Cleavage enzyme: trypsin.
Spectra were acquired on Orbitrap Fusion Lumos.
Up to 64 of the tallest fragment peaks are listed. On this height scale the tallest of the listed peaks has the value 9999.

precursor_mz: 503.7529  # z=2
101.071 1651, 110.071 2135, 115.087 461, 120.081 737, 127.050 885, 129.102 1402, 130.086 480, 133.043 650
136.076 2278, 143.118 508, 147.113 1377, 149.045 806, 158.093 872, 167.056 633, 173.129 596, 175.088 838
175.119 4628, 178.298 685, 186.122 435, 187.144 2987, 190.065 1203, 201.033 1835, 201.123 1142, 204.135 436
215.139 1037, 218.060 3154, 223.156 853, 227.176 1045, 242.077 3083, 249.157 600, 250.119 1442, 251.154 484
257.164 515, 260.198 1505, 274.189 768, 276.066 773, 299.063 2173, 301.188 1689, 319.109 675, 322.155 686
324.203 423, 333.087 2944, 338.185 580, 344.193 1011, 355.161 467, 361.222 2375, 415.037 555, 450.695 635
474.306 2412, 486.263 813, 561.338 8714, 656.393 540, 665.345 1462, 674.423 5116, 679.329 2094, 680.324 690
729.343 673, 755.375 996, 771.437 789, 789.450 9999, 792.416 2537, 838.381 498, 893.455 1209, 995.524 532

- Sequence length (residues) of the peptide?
  Residue count: 9.

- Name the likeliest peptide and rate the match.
  GC[+57.0215]DLSISVR
Match probability: 0.99
Other possibilities: none

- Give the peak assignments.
  133.043: C(cam) immonium; 158.093: y1-NH3; 173.129: int(LS-CO); 175.119: y1; 190.065: a2; 201.123: int(LS); 218.060: b2; 257.164: y2-NH3; 274.189: y2; 276.066: int(C[+57.0215]D); 333.087: b3; 344.193: y3-NH3; 361.222: y3; 474.306: y4; 561.338: y5; 674.423: y6; 771.437: y7-H2O; 789.450: y7

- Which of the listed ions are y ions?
  y1, y2, y3, y4, y5, y6 and y7.

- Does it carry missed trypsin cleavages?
  None.